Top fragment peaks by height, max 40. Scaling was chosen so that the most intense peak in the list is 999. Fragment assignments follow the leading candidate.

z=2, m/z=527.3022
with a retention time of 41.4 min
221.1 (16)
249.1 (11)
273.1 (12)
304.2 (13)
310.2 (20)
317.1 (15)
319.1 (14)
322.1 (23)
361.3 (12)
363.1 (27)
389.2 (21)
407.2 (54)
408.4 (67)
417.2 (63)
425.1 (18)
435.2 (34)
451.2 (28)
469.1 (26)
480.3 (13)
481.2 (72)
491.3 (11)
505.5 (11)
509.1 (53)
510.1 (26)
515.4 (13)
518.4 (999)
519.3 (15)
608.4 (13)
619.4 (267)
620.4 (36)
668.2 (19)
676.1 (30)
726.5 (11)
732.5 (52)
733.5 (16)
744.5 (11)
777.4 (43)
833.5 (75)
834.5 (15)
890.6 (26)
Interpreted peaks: 310.2 -> y2, 619.4 -> y5, 732.5 -> y6, 833.5 -> y7, 890.6 -> y8, 322.1 -> b3, 435.2 -> b4, 744.5 -> b7, 408.4 -> y7-H2O 2+, 417.2 -> b4-H2O, 407.2 -> a4, 518.4 -> precursor-H2O 2+, 620.4 -> y5 13C, 733.5 -> y6 13C, 834.5 -> y7 13C
Candidates:
1) YGTIPIVYK	very strong
Molecular formula: C52H80N10O13; Theoretical neutral mass: 1052.5906 Da; Explained intensity: 76%; Observed mass: 1052.590 Da

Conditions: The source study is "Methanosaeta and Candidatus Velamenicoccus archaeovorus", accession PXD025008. The sample: run type: fraction series; organism: Methanosaeta and Candidatus Velamenicoccus archaeovorus (enrichment culture); material: cells; medium: methanogenic medium with limonene as carbon source; fraction: gel slice 01. Cleaved with trypsin. The peptide ions were fragmented by CID; the mass spectrometer was LTQ Orbitrap Velos. Fragment m/z values are accurate only to about 0.5.